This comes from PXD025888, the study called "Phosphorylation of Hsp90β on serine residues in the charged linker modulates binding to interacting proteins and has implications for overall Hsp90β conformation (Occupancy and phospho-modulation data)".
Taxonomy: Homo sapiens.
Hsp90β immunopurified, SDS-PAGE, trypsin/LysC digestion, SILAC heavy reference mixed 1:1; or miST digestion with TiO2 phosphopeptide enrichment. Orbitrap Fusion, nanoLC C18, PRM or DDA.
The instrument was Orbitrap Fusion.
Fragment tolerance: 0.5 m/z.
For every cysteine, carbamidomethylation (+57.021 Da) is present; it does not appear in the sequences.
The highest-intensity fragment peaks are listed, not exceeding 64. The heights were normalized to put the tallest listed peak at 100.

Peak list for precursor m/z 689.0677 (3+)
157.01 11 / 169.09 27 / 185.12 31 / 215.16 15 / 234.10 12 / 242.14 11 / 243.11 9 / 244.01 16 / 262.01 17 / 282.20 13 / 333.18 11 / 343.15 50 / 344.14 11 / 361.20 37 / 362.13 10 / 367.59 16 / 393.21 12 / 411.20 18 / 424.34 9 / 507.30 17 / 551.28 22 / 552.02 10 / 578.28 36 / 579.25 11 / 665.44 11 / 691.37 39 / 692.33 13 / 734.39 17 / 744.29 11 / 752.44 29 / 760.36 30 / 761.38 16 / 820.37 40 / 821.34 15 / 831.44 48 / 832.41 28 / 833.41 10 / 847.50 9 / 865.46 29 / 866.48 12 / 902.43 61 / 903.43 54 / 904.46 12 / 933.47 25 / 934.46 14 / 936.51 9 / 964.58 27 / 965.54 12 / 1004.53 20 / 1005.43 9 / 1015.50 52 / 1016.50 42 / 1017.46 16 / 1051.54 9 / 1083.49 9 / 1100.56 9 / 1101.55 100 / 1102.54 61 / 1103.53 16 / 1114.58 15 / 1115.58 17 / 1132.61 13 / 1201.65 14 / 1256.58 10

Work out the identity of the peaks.
185.12 y(1)
393.21 y(3)
507.30 y(4)
578.28 y(5)
691.37 y(6)
820.37 y(7)
933.47 y(8)
1004.53 y(9)
1101.55 y(10)
551.28 y(10)++
169.09 b(3)++
424.34 b(4)
665.44 b(6)
333.18 b(6)++
752.44 b(7)
865.46 b(8)
964.58 b(9)
1132.61 b(11)
744.29 b(14)++
734.39 b(7)-H2O
847.50 b(8)-H2O
579.25 y(5) 13C
692.33 y(6) 13C
821.34 y(7) 13C
866.48 b(8) 13C
934.46 y(8) 13C
965.54 b(9) 13C
1005.43 y(9) 13C
1102.54 y(10) 13C

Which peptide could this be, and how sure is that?
K(+8)ISSIQSIVPALEIANAHR(+10) (high)

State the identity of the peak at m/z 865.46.
The ion b(8) accounts for m/z 865.46: the first 8 residues (KISSIQSI), charge 1+.

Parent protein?
60 kDa heat shock protein, mitochondrial (HSPD1, P10809), residues 250 to 268.

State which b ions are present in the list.
b3, b4, b6, b7, b8, b9, b11 and b14.